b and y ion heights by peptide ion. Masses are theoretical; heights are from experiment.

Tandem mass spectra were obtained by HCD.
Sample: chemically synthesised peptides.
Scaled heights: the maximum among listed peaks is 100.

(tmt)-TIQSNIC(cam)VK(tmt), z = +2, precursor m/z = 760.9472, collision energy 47
331.218	100	b1
376.276	45	y1
444.302	39	b2
475.344	13	y2
572.361	35	b3
635.375	23	y3
659.393	17	b4
748.459	3	y4
773.435	28	b5
949.534	4	y6
1046.550	2	b7

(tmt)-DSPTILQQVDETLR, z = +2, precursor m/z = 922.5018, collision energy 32
175.119	48	y1
288.203	10	y2
345.197	95	b1
389.251	29	y3
432.229	76	b2
518.293	100	y4
630.330	29	b4
633.320	14	y5
732.389	10	y6
743.414	52	b5
856.498	38	b6
860.447	14	y7
984.556	24	b7
988.506	19	y8
1101.590	29	y9
1112.615	14	b8
1211.683	10	b9
1214.674	10	y10
1315.722	5	y11
1326.710	29	b10
1412.774	33	y12
1455.753	10	b11
1499.806	29	y13
1669.885	5	b13

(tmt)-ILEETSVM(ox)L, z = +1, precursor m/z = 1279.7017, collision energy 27
279.137	6	y2
343.254	23	b1
378.206	3	y3
456.338	24	b2
566.285	2	y5
585.381	36	b3
714.424	51	b4
815.471	50	b5
824.371	1	y7
902.503	67	b6
937.455	4	y8
1001.572	100	b7
1148.607	35	b8

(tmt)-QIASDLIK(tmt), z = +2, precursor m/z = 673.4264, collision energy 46
358.229	100	b1
359.239	12	y4^2+
376.276	44	y1
471.313	29	b2
489.360	15	y2
542.350	16	b3
602.444	15	y3
629.382	5	b4
717.471	3	y4
744.409	46	b5
804.503	4	y5
857.493	7	b6
875.540	4	y6
970.577	1	b7
988.624	2	y7

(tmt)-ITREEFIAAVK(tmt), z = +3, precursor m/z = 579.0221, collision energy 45
300.705	17	b3^2+
343.254	35	b1
365.226	11	b4^2+
376.276	100	y1
429.748	61	b5^2+
444.302	19	b2
475.344	45	y2
503.282	27	b6^2+
559.824	32	b7^2+
595.343	34	b8^2+
600.403	5	b3
617.418	56	y4
630.861	13	b9^2+
729.446	4	b4
730.502	10	y5
858.488	19	b5
1005.557	21	b6
1118.641	9	b7
1135.656	3	y8
1189.678	13	b8
1260.715	7	b9

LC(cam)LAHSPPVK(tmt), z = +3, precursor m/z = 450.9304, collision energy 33
274.122	27	b2
286.702	28	y3^2+
298.155	9	b5^2+
335.228	85	y4^2+
341.671	9	b6^2+
376.276	93	y1
378.744	2	y5^2+
387.206	5	b3
390.197	4	b7^2+
458.243	3	b4
475.344	39	y2
482.793	3	y7^2+
539.335	10	y8^2+
572.397	83	y3
595.302	6	b5
619.350	27	y9^2+
669.450	100	y4
682.334	13	b6
756.482	28	y5

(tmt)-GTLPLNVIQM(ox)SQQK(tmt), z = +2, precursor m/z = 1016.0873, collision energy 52
287.192	56	b1
376.276	18	y1
388.239	100	b2
501.323	51	b3
504.334	6	y2
598.376	4	b4
632.393	3	y3
711.460	6	b5
719.425	2	y4
825.503	11	b6
924.572	2	b7

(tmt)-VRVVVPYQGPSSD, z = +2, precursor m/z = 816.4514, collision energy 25
221.077	3	y2
329.239	4	b1
405.162	28	y4
462.183	45	y5
485.340	2	b2
521.834	2	b7^2+
584.408	2	b3
585.863	21	b8^2+
590.242	14	y6
614.374	19	b9^2+
662.901	5	b10^2+
683.477	13	b4
706.417	38	b11^2+
749.933	40	b12^2+
753.305	2	y7
782.545	100	b5
850.358	81	y8
879.598	2	b6
949.426	9	y9
1042.661	13	b7
1170.720	33	b8
1227.741	16	b9

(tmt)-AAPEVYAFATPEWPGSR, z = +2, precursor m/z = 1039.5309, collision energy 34
175.119	7	y1
262.151	1	y2
301.207	64	b1
372.244	100	b2
416.225	28	y4
469.297	2	b3
598.340	26	b4
602.305	39	y5
697.408	22	b5
828.400	22	y7
853.912	1	y15^2+
860.472	16	b6
929.448	9	y8
931.509	16	b7
1000.485	13	y9
1078.577	11	b8
1147.553	11	y10
1149.614	12	b9
1218.590	12	y11
1250.662	15	b10
1381.654	15	y12
1476.757	5	b12
1480.722	6	y13
1662.837	2	b13
1706.817	19	y15
1777.854	5	y16

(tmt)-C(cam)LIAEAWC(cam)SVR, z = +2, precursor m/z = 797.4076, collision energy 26
175.119	64	y1
274.187	12	y2
361.219	8	y3
390.201	76	b1
503.285	68	b2
521.250	9	y4
616.369	90	b3
687.406	39	b4
707.329	17	y5
778.366	79	y6
816.449	75	b5
887.486	65	b6
907.409	32	y7
978.446	100	y8
1073.565	27	b7
1091.530	61	y9
1204.614	61	y10
1233.596	16	b8
1320.628	10	b9
1419.696	16	b10

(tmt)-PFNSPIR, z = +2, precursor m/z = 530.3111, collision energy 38
175.119	100	y1
385.256	16	y3
472.288	11	y4
474.291	17	b2
586.331	14	y5
588.334	52	b3
675.366	90	b4
733.399	15	y6
885.503	35	b6